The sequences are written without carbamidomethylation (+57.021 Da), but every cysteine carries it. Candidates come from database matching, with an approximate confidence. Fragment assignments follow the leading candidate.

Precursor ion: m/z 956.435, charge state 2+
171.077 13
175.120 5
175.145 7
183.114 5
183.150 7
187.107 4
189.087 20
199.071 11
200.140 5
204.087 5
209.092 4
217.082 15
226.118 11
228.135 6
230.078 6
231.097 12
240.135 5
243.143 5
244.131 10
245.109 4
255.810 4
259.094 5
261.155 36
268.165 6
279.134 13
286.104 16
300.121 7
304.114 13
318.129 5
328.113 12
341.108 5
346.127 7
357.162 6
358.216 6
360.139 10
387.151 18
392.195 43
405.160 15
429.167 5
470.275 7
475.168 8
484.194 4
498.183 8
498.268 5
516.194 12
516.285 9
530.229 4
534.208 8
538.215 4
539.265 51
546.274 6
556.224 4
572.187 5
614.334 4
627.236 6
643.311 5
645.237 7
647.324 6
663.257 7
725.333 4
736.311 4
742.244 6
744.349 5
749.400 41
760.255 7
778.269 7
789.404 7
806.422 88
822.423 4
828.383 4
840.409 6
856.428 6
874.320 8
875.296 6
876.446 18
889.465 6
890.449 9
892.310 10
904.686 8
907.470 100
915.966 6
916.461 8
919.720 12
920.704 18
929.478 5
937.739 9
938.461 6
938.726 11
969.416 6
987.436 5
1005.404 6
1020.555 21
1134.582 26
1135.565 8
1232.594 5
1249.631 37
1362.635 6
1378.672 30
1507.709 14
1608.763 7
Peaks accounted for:
m/z 171.08: b2-H2O
m/z 189.09: b2
m/z 199.07: int(TD-H2O)
m/z 200.14: int(NI-CO)
m/z 217.08: int(TD)
m/z 228.14: int(NI)
m/z 230.08: int(DN)
m/z 231.10: int(TE)
m/z 243.14: y2-H2O
m/z 244.13: y2-NH3
m/z 259.09: int(EE)
m/z 261.16: y2
m/z 268.17: int(GPL)
m/z 286.10: b3-H2O
m/z 300.12: int(TDT-H2O)
m/z 304.11: b3
m/z 318.13: int(TDT)
m/z 328.11: int(DTE-H2O)
m/z 346.13: int(DTE)
m/z 358.22: int(PLF)
m/z 360.14: int(TEE)
m/z 387.15: b4-H2O
m/z 392.20: y3
m/z 405.16: b4
m/z 475.17: int(DTEE)
m/z 516.19: b5-H2O
m/z 534.21: b5
m/z 539.27: y4
m/z 645.24: b6-H2O
m/z 663.26: b6
m/z 749.40: y6
m/z 760.26: b7-H2O
m/z 778.27: b7
m/z 789.40: y7-NH3
m/z 806.42: y7
m/z 874.32: b8-H2O
m/z 875.30: b8-NH3
m/z 889.47: y8-H2O
m/z 890.45: y8-NH3
m/z 892.31: b8
m/z 907.47: y8
m/z 1005.40: b9
m/z 1020.56: y9
m/z 1134.58: y10
m/z 1232.59: y11-NH3
m/z 1249.63: y11
m/z 1378.67: y12
m/z 1507.71: y13
m/z 1608.76: y14
Call: STDTEEDNITGPLFMNK - 99%
Formula: C80H126N20O32S

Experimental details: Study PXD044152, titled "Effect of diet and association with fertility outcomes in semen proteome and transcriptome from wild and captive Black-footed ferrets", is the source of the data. The biological source of the sample is Mustela nigripes. Experimental condition: material: semen (pooled by diet group); method: C18 nanoLC 60 min, Orbitrap Exploris 480, data-dependent acquisition. The sample was digested using trypsin.